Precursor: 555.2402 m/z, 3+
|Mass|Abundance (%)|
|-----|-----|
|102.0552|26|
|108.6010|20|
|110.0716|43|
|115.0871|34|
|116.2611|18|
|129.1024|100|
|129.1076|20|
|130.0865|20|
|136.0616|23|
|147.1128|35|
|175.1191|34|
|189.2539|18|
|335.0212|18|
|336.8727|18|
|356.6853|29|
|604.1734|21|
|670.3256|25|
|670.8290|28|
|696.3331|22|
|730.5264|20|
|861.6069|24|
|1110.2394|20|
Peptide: no confident match
Neutral mass: 1662.699 Da

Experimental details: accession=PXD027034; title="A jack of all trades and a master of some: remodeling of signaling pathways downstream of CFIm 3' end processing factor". Material from Homo sapiens was analysed. Recorded for this sample: material: cultured cells (cell line). Instrument for these spectra: Q Exactive HF.